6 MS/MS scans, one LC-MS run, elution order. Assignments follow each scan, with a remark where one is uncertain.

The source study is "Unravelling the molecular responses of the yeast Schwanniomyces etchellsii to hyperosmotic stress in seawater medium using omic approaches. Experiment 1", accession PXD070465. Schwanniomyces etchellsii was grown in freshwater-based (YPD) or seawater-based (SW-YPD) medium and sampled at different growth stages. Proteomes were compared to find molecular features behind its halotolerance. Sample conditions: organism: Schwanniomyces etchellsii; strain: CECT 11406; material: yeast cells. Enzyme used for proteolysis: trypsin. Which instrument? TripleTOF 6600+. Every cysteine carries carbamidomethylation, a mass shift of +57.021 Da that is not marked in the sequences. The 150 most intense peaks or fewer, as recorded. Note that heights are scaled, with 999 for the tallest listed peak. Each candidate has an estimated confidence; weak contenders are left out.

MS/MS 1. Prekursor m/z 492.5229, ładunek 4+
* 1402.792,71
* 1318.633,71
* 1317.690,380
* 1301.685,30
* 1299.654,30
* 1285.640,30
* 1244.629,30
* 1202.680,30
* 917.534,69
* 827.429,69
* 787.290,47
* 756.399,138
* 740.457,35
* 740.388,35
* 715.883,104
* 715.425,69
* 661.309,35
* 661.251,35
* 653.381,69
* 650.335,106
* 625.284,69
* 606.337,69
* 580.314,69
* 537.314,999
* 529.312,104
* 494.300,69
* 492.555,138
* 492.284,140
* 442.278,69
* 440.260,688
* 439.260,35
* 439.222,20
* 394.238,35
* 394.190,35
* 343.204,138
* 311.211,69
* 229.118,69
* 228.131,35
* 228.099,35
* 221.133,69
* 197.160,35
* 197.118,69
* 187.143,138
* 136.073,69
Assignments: 343.20 y3 +APR | 440.26 y4 +P | 537.31 y5 +P | 580.31 b10²⁺ | 1317.69 b12 +TG | 715.88 b13²⁺ +I | 917.53 y17-H2O²⁺ | 228.10 b4-NH3²⁺ | 625.28 b6-NH3 | 1299.65 b12-H2O | 650.34 b12-H2O²⁺
Peptide call: DNNKLGKFELTGIPPAPR
ID confidence: 0.90
Modified residues: none
Chemical formula: C88H143N25O26

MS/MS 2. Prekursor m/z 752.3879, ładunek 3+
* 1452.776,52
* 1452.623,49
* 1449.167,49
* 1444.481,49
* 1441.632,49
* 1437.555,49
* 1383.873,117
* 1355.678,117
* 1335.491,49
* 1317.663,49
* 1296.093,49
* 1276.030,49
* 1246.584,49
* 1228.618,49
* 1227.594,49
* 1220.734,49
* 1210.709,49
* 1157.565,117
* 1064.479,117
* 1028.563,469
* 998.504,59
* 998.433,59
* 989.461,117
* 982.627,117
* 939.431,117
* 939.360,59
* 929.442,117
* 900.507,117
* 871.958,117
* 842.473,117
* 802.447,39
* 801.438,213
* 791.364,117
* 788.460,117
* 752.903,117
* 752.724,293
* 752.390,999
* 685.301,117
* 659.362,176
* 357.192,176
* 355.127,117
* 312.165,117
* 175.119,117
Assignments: 175.12 y1 +R | 659.36 y5 | 801.44 y7 +AA | 900.51 y8 +V | 1028.56 y10 +GA | 1227.59 b12 | 357.19 y6-NH3²⁺ | 752.39 parent³⁺ | 752.72 parent³⁺+i | 802.45 y7+i
Peptide call: GVDNKNQEASIAGAVAAAHYIR
ID confidence: 0.60

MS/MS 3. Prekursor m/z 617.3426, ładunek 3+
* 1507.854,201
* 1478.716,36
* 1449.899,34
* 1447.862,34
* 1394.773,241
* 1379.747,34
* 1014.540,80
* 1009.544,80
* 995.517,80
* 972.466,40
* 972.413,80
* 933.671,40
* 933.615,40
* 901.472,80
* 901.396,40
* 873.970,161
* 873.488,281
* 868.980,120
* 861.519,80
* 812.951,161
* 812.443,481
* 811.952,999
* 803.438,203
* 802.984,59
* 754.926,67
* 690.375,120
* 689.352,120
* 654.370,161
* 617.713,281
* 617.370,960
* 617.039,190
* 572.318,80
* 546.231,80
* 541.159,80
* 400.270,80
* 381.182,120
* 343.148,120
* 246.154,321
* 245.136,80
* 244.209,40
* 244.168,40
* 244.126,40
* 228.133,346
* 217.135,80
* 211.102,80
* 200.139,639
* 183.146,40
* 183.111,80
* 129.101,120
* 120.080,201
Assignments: 244.17 y2 +PK | 400.27 y3 +R | 654.37 y11²⁺ | 1394.77 y12 +S | 1507.85 y13 +L | 811.95 y14²⁺ +D | 228.13 b2 +NL | 995.52 b9 | 129.10 y1-H2O | 803.44 y14-NH3²⁺ | 200.14 a2
Peptide call: NLDLSTITHQIVDRPK
ID confidence: 0.90
Modified residues: none
Chemical formula: C80H136N24O26

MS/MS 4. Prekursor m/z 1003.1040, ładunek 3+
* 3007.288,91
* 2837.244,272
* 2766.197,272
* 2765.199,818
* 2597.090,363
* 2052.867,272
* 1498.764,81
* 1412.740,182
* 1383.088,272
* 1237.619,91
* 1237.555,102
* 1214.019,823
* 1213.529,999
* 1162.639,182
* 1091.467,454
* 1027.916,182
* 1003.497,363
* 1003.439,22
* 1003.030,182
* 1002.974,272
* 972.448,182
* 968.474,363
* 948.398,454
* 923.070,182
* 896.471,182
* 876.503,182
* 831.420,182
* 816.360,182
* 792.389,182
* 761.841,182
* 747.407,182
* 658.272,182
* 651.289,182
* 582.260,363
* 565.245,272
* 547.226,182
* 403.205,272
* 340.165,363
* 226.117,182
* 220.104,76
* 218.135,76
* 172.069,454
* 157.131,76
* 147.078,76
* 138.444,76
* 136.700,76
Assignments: 403.21 y5 | 968.47 y10 | 2052.87 y24 | 1091.47 y25²⁺ +E | 1213.53 y27²⁺ +PF | 2597.09 y29 +GN | 2765.20 y31 +PA | 1383.09 y31²⁺ | 172.07 b2 +GN | 340.17 b4 +AP | 582.26 b7 +AGN | 565.25 b7-NH3 | 3007.29 parent | 226.12 int. PAG | 2766.20 y31+i
Peptide call: GNAPAGNPFESAGGAGMGGMGGGHPFSSFGGGGR
ID confidence: 0.90
Modified residues: none
Chemical formula: C126H183N41O42S2

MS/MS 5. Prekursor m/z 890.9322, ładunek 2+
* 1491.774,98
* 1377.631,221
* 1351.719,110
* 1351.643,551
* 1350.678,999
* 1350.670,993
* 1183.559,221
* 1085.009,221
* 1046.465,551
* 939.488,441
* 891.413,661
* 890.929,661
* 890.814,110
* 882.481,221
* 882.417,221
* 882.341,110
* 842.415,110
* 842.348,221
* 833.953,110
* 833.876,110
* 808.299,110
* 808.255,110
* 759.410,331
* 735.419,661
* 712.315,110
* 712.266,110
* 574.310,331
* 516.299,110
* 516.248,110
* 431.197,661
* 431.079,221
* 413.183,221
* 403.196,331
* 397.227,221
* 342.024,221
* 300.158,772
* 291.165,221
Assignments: 291.17 y3 +GSK | 735.42 y7 | 882.48 y8 +F | 939.49 y9 +G | 1350.67 y13 | 300.16 b3 +LGE | 431.20 b4 +M | 1046.47 b10 | 1377.63 b13 +PAY | 413.18 b4-H2O | 882.42 parent-NH3²⁺ | 890.93 parent²⁺
Peptide call: LGEMPADQGFPAYLGSK
ID confidence: 0.90
Modified residues: none
Chemical formula: C80H121N19O25S

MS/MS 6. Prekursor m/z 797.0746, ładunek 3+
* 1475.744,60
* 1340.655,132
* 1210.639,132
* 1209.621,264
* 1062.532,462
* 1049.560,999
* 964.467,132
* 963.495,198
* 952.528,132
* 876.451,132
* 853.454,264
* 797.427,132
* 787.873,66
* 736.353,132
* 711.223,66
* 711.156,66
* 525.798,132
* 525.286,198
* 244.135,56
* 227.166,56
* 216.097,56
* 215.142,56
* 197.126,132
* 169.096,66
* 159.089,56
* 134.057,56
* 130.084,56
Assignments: 853.45 y9 | 952.53 y10 +V | 1049.56 y11 +P | 525.29 y11²⁺ | 963.50 b9 | 1062.53 b10 +V | 1209.62 b11 +F | 1340.66 b12 +M | 130.08 y1-NH3 | 964.47 b18-NH3²⁺
Peptide call: GIGYSKEDIVFMPVSGYTGAGLK
ID confidence: 0.90
Modified residues: none
Chemical formula: C109H169N25O33S